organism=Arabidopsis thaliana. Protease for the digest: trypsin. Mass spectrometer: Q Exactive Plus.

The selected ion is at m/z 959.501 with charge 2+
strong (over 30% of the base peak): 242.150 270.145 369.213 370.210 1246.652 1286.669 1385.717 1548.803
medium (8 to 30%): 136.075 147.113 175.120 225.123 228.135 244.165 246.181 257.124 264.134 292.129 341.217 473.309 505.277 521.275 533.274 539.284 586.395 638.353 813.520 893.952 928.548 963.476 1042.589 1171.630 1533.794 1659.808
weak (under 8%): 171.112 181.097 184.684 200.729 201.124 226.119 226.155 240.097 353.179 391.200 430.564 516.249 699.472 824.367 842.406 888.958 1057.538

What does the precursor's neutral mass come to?
1916.987 Da, from (m/z − 1.00728) × 2.

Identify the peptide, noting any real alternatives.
{"LQQYVDENDNLINLVK": "firm"}

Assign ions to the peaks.
y1+ 147.11
y2+ 246.18
y4+ 473.31
y5+ 586.40
y6+ 699.47
y7+ 813.52
y8+ 928.55
y9+ 1042.59
y10+ 1171.63
y11+ 1286.67
y12+ 1385.72
y13+ 1548.80
b2+ 242.15
b3+ 370.21
b4+ 533.27
y14-NH3+ 1659.81
y15-H2O++ 893.95
b2-NH3+ 225.12
b3-NH3+ 353.18
b4-NH3+ 516.25
a4+ 505.28
NL internal 228.14
QQ internal 257.12
QY-CO internal 264.13
QY internal 292.13
NLI internal 341.22
QYV internal 391.20
imm. Y 136.08

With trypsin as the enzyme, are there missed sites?
No, none.

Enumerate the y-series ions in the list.
y1, y2, y4, y5, y6, y7, y8, y9, y10, y11, y12 and y13.

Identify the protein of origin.
(thale cress) hypothetical protein (AXX17_At1g03020, A0A178W6X7), residues 40 to 55; the same sequence is also encoded elsewhere (other genes: 2).

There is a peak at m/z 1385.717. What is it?
m/z 1385.717 represents y12+, namely the last 12 residues (VDENDNLINLVK), charge 1+.